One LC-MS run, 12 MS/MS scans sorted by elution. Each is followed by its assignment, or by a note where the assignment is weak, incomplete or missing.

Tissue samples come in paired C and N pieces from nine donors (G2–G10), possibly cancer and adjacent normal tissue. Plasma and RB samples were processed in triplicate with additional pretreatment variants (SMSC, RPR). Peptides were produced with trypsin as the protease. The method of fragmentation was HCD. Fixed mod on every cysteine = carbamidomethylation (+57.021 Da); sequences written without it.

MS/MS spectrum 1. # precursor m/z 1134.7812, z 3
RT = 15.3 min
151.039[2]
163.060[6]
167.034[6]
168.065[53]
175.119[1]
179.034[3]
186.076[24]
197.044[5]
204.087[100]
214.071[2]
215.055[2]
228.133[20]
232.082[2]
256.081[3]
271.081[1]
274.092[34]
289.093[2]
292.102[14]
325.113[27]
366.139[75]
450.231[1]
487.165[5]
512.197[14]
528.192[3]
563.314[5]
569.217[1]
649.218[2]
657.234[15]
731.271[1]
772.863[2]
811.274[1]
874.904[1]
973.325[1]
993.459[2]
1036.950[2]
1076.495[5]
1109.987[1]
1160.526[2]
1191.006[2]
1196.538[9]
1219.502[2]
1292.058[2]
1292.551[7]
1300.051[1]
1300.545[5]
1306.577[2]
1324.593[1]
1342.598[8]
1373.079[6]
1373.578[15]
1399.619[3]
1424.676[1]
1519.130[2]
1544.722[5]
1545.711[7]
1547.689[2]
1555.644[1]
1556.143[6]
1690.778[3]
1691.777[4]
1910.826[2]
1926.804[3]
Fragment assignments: 175.119 (y1), 450.231 (y4), 563.314 (y5), 168.065 (HexNAc-2H2O), 186.076 (HexNAc-H2O), 204.087 (HexNAc), 274.092 (NeuAc-H2O), 292.102 (NeuAc), 366.139 (HexHexNAc), 512.197 (HexHexNAcFuc), 528.192 (Hex2HexNAc), 657.234 (HexHexNAcNeuAc), 993.459 (Y0), 1196.538 (Y1), 1342.598 (Y1+Fuc), 1399.619 (Y2)
Putative IDs: {"NNSDISSTR carrying about 2409 Da of N-glycan of unsettled composition": "probable, 90%"}

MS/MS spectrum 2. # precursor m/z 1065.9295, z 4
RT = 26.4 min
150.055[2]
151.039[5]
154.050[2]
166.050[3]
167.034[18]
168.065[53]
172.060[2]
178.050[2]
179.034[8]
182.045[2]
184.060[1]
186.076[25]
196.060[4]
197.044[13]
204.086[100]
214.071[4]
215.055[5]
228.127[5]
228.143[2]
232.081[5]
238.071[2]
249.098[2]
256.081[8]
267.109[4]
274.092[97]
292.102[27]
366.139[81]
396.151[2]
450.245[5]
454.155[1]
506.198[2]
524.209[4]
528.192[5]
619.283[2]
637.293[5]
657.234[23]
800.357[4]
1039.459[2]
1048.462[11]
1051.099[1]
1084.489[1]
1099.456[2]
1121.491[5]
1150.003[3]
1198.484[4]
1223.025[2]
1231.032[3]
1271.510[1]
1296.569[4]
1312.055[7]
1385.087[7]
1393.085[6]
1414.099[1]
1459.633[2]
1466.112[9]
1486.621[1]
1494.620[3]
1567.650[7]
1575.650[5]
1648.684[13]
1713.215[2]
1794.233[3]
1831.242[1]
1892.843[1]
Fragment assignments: 450.245 (y3), 267.109 (b2), 396.151 (b3), 524.209 (b5), 637.293 (b6), 800.357 (b7), 249.098 (b2-H2O), 506.198 (b5-H2O), 619.283 (b6-H2O), 168.065 (HexNAc-2H2O), 186.076 (HexNAc-H2O), 204.086 (HexNAc), 274.092 (NeuAc-H2O), 292.102 (NeuAc), 366.139 (HexHexNAc), 528.192 (Hex2HexNAc), 657.234 (HexHexNAcNeuAc), 1048.462 (Y1++), 1121.491 (Y1+Fuc++), 1150.003 (Y2++), 1223.025 (Y2+Fuc++), 1231.032 (Y3++), 1312.055 (Y4++), 1393.085 (Y5++), 1892.843 (Y0)
Putative IDs: {"EHEGAIYPDNTTDFQR with an N-glycan of about 2368 Da, composition not settled": "probable, 90%"}

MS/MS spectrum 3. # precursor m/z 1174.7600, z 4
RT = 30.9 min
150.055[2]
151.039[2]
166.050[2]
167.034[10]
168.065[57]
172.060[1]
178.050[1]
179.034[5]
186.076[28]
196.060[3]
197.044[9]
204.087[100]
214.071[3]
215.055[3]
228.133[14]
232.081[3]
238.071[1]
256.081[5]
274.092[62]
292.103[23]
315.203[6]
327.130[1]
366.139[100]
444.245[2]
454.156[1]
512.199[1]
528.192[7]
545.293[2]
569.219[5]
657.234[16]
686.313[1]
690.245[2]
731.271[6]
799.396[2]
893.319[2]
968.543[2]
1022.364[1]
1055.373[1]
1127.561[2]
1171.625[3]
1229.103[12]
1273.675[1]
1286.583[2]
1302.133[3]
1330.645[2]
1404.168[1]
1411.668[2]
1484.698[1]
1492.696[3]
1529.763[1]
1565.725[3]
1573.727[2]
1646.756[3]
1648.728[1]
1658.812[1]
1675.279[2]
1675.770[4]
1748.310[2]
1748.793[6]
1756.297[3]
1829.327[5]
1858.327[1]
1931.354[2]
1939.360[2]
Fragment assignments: 315.203 (y3), 444.245 (y4), 545.293 (y5), 968.543 (y9), 686.313 (b7), 799.396 (b8), 1286.583 (b13), 327.130 (b4-H2O), 168.065 (HexNAc-2H2O), 186.076 (HexNAc-H2O), 204.087 (HexNAc), 366.139 (HexHexNAc), 512.199 (HexHexNAcFuc), 528.192 (Hex2HexNAc), 1127.561 (Y0++), 1229.103 (Y1++), 1302.133 (Y1+Fuc++), 1330.645 (Y2++), 1411.668 (Y3++), 1492.696 (Y4++), 1573.727 (Y5++), 228.133 (NL internal)
Putative IDs: {"ADGTVNQIEGEATPVNLTEPAK with an N-glycan of about 2442 Da, composition not settled": "probable, 90%"}

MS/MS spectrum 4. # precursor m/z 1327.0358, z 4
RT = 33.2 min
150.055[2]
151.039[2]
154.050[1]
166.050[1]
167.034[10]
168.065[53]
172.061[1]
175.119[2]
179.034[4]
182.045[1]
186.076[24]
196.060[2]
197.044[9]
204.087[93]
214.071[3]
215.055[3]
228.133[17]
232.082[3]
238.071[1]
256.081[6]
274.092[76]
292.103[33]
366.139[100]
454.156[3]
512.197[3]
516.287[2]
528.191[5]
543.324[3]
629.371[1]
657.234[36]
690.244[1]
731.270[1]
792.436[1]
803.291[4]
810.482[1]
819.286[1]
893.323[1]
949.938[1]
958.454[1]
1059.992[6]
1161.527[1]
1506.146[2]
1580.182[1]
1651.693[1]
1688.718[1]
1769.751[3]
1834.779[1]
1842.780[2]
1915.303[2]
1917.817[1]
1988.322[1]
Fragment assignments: 175.119 (y1), 516.287 (y4), 629.371 (y5), 792.436 (y6), 168.065 (HexNAc-2H2O), 186.076 (HexNAc-H2O), 204.087 (HexNAc), 274.092 (NeuAc-H2O), 292.103 (NeuAc), 366.139 (HexHexNAc), 512.197 (HexHexNAcFuc), 528.191 (Hex2HexNAc), 657.234 (HexHexNAcNeuAc), 958.454 (Y0++), 1059.992 (Y1++), 1161.527 (Y2++), 228.133 (LN internal)
Putative IDs: {"QDQCIYNTTYLNVQR with an N-glycan of about 3389 Da, composition not settled": "probable, 90%"}

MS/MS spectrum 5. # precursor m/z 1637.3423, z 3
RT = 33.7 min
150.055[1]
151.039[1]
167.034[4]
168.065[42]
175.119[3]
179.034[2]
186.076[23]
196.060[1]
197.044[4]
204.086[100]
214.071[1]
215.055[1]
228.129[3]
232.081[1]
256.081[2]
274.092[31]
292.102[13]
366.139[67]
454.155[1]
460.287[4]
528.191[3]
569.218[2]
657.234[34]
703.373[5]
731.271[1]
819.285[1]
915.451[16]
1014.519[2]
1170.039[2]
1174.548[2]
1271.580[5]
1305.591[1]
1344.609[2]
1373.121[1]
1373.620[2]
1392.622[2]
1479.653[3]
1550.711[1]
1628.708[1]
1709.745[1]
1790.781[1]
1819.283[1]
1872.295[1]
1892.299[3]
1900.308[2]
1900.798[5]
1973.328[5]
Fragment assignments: 175.119 (y1), 460.287 (y4), 703.373 (y6), 915.451 (y8), 1014.519 (y9), 1174.548 (y10), 1305.591 (y11), 1392.622 (y12), 1479.653 (y13), 168.065 (HexNAc-2H2O), 186.076 (HexNAc-H2O), 204.086 (HexNAc), 274.092 (NeuAc-H2O), 292.102 (NeuAc), 366.139 (HexHexNAc), 528.191 (Hex2HexNAc), 657.234 (HexHexNAcNeuAc), 1170.039 (Y0++), 1271.580 (Y1++), 1344.609 (Y1+Fuc++), 1373.121 (Y2++), 1373.620 (Y2++ iso1)
Putative IDs: {"GLTFQQNASSMCVPDQDTAIR plus an N-glycan near 2571 Da; its composition is open": "probable, 90%"}

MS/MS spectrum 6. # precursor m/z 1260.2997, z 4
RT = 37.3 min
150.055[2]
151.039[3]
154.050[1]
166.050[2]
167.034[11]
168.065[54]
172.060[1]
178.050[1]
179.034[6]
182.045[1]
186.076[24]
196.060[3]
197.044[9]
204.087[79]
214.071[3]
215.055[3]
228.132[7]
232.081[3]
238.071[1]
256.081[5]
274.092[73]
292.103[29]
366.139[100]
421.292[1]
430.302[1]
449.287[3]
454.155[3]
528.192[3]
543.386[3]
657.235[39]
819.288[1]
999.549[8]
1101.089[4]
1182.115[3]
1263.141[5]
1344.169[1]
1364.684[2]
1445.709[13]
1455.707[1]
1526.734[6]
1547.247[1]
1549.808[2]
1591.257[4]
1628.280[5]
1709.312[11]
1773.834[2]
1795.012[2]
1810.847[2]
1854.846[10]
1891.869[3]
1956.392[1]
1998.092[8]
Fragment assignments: 430.302 (y4), 543.386 (y5), 449.287 (b4), 421.292 (a4), 168.065 (HexNAc-2H2O), 186.076 (HexNAc-H2O), 204.087 (HexNAc), 274.092 (NeuAc-H2O), 292.103 (NeuAc), 366.139 (HexHexNAc), 528.192 (Hex2HexNAc), 657.235 (HexHexNAcNeuAc), 999.549 (Y1++), 1101.089 (Y2++), 1182.115 (Y3++), 1263.141 (Y4++), 1344.169 (Y5++), 1795.012 (Y0), 1998.092 (Y1), 228.132 (QV internal)
Putative IDs: {"VVLHPNYSQVDIGLIK carrying about 3243 Da of N-glycan of unsettled composition": "probable, 90%"}

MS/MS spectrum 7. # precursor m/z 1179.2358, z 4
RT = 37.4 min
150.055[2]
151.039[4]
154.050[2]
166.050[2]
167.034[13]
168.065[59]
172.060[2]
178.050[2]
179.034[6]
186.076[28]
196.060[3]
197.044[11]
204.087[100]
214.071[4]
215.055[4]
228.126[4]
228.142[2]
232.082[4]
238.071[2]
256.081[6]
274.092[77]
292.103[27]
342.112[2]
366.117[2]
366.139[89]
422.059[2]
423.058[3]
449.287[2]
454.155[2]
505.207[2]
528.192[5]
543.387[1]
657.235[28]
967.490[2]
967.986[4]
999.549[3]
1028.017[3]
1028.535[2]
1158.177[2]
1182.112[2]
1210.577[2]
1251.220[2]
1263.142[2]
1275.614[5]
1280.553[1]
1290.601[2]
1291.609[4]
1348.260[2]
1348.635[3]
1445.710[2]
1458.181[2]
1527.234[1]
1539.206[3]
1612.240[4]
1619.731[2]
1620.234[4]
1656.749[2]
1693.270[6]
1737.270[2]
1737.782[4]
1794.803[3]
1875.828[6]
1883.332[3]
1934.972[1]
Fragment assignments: none
Putative IDs: unassigned

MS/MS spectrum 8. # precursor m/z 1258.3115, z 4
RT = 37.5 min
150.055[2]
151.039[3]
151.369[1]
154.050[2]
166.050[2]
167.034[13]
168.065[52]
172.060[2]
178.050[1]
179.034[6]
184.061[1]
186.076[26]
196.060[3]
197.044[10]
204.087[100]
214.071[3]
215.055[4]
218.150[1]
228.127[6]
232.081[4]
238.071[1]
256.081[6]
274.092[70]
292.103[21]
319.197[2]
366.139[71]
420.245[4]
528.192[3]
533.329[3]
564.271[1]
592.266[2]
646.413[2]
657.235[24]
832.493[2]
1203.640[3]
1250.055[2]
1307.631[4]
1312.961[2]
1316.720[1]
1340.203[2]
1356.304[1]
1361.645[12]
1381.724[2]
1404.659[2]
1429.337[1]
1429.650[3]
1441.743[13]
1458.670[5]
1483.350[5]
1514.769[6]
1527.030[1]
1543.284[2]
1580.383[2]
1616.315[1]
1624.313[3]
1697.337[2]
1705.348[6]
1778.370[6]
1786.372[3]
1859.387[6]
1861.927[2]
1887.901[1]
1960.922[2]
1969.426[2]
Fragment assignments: 218.150 (y2), 319.197 (y3), 420.245 (y4), 533.329 (y5), 646.413 (y6), 832.493 (y7), 1203.640 (y10), 1316.720 (y11), 592.266 (b5), 564.271 (a5), 168.065 (HexNAc-2H2O), 186.076 (HexNAc-H2O), 204.087 (HexNAc), 274.092 (NeuAc-H2O), 292.103 (NeuAc), 366.139 (HexHexNAc), 528.192 (Hex2HexNAc), 657.235 (HexHexNAcNeuAc), 1340.203 (Y0++), 1441.743 (Y1++), 1514.769 (Y1+Fuc++), 1543.284 (Y2++), 1616.315 (Y2+Fuc++), 1624.313 (Y3++), 1786.372 (Y5++)
Putative IDs: {"MVSHHN[+2350.8304]LTTGATLINEQWLLTTAK": "probable, 90%"}
Modified residues: an N-glycan of composition HexNAc4Hex5Fuc1NeuAc2 on N6

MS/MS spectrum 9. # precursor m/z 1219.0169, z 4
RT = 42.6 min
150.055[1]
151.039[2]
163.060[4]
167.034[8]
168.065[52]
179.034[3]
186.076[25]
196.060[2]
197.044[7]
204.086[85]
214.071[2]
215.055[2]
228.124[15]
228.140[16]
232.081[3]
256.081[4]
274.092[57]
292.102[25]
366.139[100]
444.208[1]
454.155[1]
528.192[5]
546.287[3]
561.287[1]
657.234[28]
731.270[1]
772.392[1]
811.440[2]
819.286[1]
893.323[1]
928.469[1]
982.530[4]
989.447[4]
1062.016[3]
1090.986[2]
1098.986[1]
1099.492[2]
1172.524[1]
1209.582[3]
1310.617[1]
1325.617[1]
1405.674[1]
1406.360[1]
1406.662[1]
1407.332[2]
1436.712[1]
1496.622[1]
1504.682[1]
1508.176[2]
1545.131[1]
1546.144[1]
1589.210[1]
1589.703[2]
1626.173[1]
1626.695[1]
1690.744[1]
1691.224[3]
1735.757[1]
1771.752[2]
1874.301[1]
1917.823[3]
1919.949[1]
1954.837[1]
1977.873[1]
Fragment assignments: none
Putative IDs: no confident match

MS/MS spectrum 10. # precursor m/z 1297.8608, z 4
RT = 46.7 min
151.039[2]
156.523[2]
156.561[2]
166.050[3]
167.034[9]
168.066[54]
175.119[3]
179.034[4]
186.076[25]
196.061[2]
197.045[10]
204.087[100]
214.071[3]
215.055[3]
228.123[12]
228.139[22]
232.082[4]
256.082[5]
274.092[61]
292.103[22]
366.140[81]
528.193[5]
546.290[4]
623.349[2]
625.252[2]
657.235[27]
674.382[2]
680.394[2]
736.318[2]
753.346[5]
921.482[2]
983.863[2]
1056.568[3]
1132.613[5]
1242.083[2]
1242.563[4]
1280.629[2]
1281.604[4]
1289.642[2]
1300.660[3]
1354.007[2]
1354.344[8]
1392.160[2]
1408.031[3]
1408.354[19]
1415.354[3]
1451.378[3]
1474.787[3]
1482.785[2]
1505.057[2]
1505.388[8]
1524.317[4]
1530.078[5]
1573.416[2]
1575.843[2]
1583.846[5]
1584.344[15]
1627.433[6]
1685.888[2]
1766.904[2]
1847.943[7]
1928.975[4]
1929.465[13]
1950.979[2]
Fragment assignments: none
Putative IDs: no confident match

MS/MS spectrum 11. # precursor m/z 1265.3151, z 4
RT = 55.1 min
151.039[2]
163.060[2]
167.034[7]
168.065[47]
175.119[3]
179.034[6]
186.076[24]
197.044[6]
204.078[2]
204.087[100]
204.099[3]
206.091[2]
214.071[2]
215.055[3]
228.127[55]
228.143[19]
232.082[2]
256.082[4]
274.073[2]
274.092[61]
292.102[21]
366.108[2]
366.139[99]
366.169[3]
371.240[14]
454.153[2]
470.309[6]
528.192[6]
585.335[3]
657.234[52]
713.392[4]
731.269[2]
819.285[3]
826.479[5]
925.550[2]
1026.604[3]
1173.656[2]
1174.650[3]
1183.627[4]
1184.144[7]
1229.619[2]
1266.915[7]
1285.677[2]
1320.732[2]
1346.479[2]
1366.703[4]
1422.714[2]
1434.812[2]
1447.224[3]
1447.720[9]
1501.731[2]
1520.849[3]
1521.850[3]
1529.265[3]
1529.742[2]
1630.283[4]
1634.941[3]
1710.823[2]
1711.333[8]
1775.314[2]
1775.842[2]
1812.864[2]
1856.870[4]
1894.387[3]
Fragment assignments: 175.119 (y1), 371.240 (y3), 470.309 (y4), 585.335 (y5), 713.392 (y6), 826.479 (y7), 925.550 (y8), 1026.604 (y9), 1173.656 (y10), 1320.732 (y11), 1520.849 (y13), 168.065 (HexNAc-2H2O), 186.076 (HexNAc-H2O), 204.087 (HexNAc), 274.092 (NeuAc-H2O), 292.102 (NeuAc), 366.139 (HexHexNAc), 528.192 (Hex2HexNAc), 657.234 (HexHexNAcNeuAc), 1183.627 (Y1++), 1447.224 (Y4++), 1174.650 (y10 iso1), 1447.720 (Y4++ iso1), 1521.850 (y13 iso1)
Putative IDs: {"VSNQTLSLFFTVLQDVPVR carrying about 2895 Da of N-glycan of unsettled composition": "probable, 90%"}

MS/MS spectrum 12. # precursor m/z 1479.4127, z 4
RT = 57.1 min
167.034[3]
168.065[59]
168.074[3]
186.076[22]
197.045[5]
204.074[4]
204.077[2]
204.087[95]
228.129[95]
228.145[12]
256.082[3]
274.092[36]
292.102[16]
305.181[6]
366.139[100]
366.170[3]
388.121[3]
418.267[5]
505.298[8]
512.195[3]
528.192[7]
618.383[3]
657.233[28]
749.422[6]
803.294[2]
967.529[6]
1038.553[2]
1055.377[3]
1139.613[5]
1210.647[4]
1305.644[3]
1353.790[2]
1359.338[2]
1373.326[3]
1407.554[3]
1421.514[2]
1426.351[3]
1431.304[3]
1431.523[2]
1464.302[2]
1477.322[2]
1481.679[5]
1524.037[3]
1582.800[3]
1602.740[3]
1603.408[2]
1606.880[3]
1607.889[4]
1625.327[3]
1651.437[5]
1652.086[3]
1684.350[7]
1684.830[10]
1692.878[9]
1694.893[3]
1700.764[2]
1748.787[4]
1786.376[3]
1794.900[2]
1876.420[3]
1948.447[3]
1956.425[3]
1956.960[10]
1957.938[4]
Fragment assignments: none
Putative IDs: no confident match